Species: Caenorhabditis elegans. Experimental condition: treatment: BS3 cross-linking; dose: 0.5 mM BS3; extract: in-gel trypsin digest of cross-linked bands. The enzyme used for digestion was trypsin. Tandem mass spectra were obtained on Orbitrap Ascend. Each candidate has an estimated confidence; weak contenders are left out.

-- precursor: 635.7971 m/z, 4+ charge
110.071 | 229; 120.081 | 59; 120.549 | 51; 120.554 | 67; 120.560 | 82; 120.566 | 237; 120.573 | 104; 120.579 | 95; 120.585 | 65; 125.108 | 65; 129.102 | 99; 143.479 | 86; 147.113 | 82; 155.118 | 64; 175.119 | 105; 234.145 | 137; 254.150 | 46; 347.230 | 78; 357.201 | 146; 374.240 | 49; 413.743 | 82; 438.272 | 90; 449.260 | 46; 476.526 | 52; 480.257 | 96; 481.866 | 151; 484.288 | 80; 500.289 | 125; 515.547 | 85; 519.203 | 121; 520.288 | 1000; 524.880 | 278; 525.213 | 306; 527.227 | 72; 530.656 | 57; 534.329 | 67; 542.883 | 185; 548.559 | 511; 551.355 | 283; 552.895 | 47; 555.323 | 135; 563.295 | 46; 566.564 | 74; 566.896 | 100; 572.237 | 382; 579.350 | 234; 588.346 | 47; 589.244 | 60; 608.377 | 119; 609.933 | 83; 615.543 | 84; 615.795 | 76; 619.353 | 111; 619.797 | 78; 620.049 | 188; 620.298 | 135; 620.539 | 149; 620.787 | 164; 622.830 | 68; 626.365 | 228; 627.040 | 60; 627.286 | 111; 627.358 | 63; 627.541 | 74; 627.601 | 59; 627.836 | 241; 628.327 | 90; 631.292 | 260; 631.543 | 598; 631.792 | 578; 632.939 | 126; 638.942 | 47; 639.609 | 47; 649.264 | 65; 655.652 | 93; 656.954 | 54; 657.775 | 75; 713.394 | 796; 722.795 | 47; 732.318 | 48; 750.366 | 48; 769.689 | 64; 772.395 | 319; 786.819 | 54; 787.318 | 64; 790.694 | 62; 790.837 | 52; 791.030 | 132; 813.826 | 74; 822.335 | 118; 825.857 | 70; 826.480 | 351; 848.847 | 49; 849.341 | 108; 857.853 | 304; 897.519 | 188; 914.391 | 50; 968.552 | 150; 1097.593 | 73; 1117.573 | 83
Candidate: (+42.01)-KM(+15.99)EESRDDQHEEAALSAAHLSK (0.70); something else (0.30)
Peak labels: 713.394: y7 | 631.543: parent-17^4+ | 631.792: parent-17^4+ M+1 | 548.559: b13^3+ | 572.237: b14^3+ | 826.480: y8 | 525.213: b8^2+ | 857.853: b14^2+ | 524.880: b12^3+ | 631.292: parent-18^4+ | 110.071: imm. H | 626.365: y6 | 620.049: parent-64^4+ M+1 | 897.519: y9 | 481.866: b11^3+ | 968.552: y10 | 357.201: y7^2+ | 234.145: y2 | 555.323: y5 | 620.298: parent-64^4+ M+2 | 791.030: y21^3+ M+1 | 822.335: b13^2+ | 849.341: b14-17^2+ | 129.102: y1-18 | 655.652: y18^3+ | 609.933: b15^3+ | 147.113: y1 | 413.743: y8^2+ | 484.288: y4 | 347.230: y3 | 619.797: parent-64^4+ | 657.775: b10^2+ | 813.826: b13-17^2+ | 1097.593: y11 | 649.264: b10-17^2+ | 787.318: b12^2+ M+1 | 769.689: b20^3+ | 790.694: y21^3+ | 589.244: b9^2+ | 786.819: b12^2+ | 914.391: b15^2+ | 848.847: b14-18^2+ | 638.942: b16^3+ | 449.260: y9^2+ | 254.150: b2-64